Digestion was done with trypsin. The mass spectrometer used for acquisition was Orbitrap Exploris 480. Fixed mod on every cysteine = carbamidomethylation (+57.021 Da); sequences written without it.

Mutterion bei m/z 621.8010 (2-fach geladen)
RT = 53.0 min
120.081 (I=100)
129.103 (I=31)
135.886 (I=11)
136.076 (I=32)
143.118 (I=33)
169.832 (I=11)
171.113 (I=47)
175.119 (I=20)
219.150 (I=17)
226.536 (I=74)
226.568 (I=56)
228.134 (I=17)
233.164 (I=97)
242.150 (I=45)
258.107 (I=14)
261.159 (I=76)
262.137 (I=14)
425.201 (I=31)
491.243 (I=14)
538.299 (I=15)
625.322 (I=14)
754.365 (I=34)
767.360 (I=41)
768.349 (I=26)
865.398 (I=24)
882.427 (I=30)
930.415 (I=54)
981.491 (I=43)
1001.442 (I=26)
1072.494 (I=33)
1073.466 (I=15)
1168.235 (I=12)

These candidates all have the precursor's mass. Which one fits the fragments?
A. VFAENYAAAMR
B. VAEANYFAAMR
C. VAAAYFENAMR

Which one? C, VAAAYFENAMR. Matched b and y ions stand at 1 for A, 3 for B and 8 for C.

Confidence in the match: 99%
Assigned peaks: 175.119: y(1)+, 491.243: y(4)+, 767.360: y(6)+, 930.415: y(7)+, 1001.442: y(8)+, 1072.494: y(9)+, 171.113: b(2)+, 242.150: b(3)+, 143.118: a(2)+, 120.081: F immonium, 136.076: Y immonium